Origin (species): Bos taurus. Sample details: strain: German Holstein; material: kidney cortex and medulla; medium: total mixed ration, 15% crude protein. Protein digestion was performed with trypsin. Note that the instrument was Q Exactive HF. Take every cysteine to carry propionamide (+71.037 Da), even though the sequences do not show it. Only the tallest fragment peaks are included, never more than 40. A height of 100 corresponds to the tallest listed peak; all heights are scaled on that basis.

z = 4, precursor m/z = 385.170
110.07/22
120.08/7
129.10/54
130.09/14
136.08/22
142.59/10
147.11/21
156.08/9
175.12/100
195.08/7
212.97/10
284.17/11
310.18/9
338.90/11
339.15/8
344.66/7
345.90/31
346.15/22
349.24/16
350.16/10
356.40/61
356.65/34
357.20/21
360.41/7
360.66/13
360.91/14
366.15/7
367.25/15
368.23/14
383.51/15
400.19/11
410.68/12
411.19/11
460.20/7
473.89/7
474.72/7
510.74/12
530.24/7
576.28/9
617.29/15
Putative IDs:
- NQM[Oxidation]AEKDEYEHK, high, 99%
Modifications: oxidation on M3; Explained intensity: 29%; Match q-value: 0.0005; Species: Bos taurus; Measured neutral mass: 1536.651 Da; Residues whose order the peaks leave open: N1-M3, A4-E5, D7-E8, Y9-E10
Explained peaks: y1 at 147.11; y2 at 284.17; y2++ at 142.59; y4 at 576.28; y6++ at 410.68; y7++ at 474.72; y9+++ at 383.51; y1-H2O at 129.10; y1-NH3 at 130.09; y8-H2O++ at 530.24; H immonium at 110.07; Y immonium at 136.08